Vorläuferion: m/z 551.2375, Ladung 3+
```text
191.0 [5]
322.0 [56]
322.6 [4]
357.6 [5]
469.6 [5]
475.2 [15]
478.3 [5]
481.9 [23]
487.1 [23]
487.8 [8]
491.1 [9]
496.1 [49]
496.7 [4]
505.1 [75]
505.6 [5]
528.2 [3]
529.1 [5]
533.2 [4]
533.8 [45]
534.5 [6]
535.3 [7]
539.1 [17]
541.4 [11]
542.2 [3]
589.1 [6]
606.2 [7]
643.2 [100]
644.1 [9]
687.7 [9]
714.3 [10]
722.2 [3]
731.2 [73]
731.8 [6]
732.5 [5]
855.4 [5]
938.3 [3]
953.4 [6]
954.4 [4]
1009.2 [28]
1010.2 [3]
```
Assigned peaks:
- y4, 475.2
- y6, 643.2
- y6²⁺, 322.0
- y7, 714.3
- y7²⁺, 357.6
- y11²⁺, 606.2
- y12²⁺, 687.7
- y13²⁺, 731.2
- y13³⁺, 487.8
- b2, 191.0
- b8, 938.3
- b8²⁺, 469.6
- b9, 1009.2
- b9²⁺, 505.1
- b11²⁺, 589.1
- y5-NH3, 529.1
- y13-H2O²⁺, 722.2
- y13-H2O³⁺, 481.9
- b9-H2O²⁺, 496.1
- y6 M+1, 644.1
- b9 M+1, 1010.2
Likeliest peptide: SCSYSHWSAPAPQCK
Match confidence: 0.99
Calculated mass: 1650.6919 Da; Precursor error: -0.7 ppm; Bond coverage: 6 of 14; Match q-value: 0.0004; From protein: C4b-binding protein alpha chain (C4BPA, P04003); Peptide ends: one end was not made by the enzyme; Order not shown by the fragments: S1-C2, S5-S8, P10-A11, P12-K15

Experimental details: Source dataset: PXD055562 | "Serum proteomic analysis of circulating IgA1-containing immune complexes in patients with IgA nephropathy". Sample origin: Homo sapiens. Protease for the digest: trypsin. Which instrument? LTQ Orbitrap Velos. MS2 resolution: low (0.5 m/z tolerance).